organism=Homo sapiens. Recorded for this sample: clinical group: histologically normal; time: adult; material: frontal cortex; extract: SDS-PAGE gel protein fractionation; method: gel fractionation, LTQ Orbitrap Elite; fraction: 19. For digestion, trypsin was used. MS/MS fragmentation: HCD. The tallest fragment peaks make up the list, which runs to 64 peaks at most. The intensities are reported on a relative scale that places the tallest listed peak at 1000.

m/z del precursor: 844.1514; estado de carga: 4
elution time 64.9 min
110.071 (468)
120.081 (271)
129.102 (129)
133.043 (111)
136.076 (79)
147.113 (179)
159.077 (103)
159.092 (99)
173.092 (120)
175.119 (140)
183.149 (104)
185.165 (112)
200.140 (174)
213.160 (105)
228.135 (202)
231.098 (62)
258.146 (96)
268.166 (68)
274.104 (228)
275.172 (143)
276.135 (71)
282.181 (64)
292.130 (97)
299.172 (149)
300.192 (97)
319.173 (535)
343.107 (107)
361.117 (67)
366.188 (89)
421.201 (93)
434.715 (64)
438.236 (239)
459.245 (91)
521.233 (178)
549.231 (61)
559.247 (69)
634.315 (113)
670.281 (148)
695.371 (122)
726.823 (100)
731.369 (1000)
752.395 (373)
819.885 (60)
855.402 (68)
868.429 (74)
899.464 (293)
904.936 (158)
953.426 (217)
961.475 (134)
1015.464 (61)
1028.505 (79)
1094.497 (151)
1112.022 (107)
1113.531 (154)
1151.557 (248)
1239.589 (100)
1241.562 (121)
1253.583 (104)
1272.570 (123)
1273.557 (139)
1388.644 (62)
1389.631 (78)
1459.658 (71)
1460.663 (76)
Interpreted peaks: 175.119 [y1 +R], 319.173 [y3 +GS], 521.233 [y5 +SD], 634.315 [y6 +L], 731.369 [y7 +P], 366.188 [y7++], 868.429 [y8 +H], 434.715 [y8++], 1151.557 [y10 +PW], 819.885 [y14++], 855.402 [y15++ +A], 904.936 [y16++ +V], 961.475 [y17++ +L], 361.117 [b3 +EAC(+57.02)], 953.426 [b8], 670.281 [b11++ +PEC(+57.02)], 726.823 [b12++ +L], 1112.022 [b19++], 1253.583 [b21++ +PW], 343.107 [b3-H2O], 173.092 [a2], 185.165 [internal LV-CO], 213.160 [internal LV], 421.201 [internal PWH], 110.071 [imm H], 133.043 [imm C(cam)], 159.092 [imm W]
Candidate: EAC(+57.02)AHLRDPEC(+57.02)LLVATDRDPWHPLSDGSR (confidence 0.99)
Modified residues: carbamidomethylation on C3 and carbamidomethylation on C11
Chemical formula: C142H221N45O47S2
Precursor mass error: +1.1 ppm
Share of listed intensity explained: 50%
Observed mass: 3372.576 Da
Stretches of unproven order: E1-C3, A4-D8, P9-C11, T16-D19, P20-W21, S25-D26, G27-S28